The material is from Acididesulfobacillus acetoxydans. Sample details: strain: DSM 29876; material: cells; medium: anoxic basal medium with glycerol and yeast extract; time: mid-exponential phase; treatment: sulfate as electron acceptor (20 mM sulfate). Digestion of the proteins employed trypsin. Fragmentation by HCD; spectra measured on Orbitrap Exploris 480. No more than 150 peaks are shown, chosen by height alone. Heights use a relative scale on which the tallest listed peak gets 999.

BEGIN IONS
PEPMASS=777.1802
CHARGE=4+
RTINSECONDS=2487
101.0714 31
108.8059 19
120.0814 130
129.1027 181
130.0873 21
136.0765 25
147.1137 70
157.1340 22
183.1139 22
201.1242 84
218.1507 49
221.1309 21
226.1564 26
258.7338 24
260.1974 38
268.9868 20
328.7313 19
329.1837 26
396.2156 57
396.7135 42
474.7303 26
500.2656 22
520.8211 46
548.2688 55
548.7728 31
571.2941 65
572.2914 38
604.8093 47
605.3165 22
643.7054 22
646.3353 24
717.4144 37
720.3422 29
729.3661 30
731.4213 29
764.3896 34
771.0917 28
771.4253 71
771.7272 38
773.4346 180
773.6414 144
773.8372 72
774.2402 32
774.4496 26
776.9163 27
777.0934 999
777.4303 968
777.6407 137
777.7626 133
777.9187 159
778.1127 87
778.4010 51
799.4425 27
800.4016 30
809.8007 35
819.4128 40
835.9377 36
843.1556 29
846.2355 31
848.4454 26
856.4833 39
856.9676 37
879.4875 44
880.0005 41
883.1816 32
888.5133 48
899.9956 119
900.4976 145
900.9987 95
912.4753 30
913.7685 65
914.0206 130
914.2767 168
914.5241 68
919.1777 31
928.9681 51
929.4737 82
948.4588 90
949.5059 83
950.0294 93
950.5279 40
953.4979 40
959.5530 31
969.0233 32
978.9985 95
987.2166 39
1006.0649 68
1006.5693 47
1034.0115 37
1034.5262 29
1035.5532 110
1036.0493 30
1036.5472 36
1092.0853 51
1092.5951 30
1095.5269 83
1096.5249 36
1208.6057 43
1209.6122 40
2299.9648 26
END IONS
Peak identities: 120.0814 imm. F, 129.1027 y1-H2O, 130.0873 y1-NH3, 147.1137 y1, 201.1242 y2-NH3, 218.1507 y2, 221.1309 a2, 329.1837 y3-H2O, 474.7303 b8 2+, 520.8211 y9 2+, 548.2688 b9 2+, 548.7728 b9 2+ iso1, 604.8093 b10 2+, 605.3165 b10 2+ iso1, 646.3353 b17 3+, 717.4144 y6, 720.3422 b6, 819.4128 b7, 856.4833 y15 2+, 899.9956 y16 2+, 900.4976 y16 2+ iso1, 900.9987 y16 2+ iso2, 948.4588 b8, 1006.0649 y18 2+, 1006.5693 y18 2+ iso1, 1095.5269 b9, 1096.5249 b9 iso1, 1208.6057 b10, 1209.6122 b10 iso1
Rank 1: FTSRNNVEFLVSDEAKVEPLIKELEAK (high)
Intensity explained: 24%
Bonds covered: 12 of 26
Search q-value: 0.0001
Protein match: Sulfite reductase (NADPH) (DEACI_0669, A0A8S0X3E4)
Residues: 80-106
Organism: Acididesulfobacillus acetoxydans
Neutral mass: 3104.692 Da
Residues whose order the peaks leave open: F1-N6, D13-V17, P19-I21, K22-E25